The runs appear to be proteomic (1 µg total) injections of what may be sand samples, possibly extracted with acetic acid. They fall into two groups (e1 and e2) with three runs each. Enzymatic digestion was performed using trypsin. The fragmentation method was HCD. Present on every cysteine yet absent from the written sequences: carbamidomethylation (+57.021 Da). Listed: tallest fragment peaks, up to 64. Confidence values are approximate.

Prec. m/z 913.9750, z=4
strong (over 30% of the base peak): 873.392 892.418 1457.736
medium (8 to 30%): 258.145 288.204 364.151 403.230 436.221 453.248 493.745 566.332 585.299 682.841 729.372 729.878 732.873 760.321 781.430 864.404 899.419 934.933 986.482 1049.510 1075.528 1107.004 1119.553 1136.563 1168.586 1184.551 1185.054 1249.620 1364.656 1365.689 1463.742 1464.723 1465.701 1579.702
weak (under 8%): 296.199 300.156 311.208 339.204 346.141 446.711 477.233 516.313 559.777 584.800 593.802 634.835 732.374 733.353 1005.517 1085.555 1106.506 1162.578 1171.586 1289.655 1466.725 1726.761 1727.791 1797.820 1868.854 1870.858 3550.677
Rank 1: DTFLKPDFTALDVIAFGSSGIPAGINIPNYDDIR, 90%
Mods: none
Elemental formula: C167H254N40O52
Error: +6.8 ppm
Intensity explained: 46%
Cleavages seen: 11 of 33
Residues the ladder does not order: D1-F3, K5-A10, L11-D12, I14-I21, P22-A23, G24-I25, N26-I27, P28-D31, I33-R34
Ions assigned: 892.418 -> y7, 1457.736 -> y13, 682.841 -> b12²⁺, 288.204 -> y2, 1119.553 -> y9, 566.332 -> int. PAGINI, 729.878 -> y13²⁺ M+1, 729.372 -> y13²⁺, 364.151 -> b3, 403.230 -> y3, 453.248 -> int. PAGIN, 1136.563 -> b10, 258.145 -> int. SGI, 1463.742 -> b13, 346.141 -> b3-H2O, 559.777 -> b10-H2O²⁺, 300.156 -> int. ALD, 1289.655 -> y11, 732.374 -> b13²⁺, 477.233 -> b4, 339.204 -> int. GIPA, 446.711 -> y7²⁺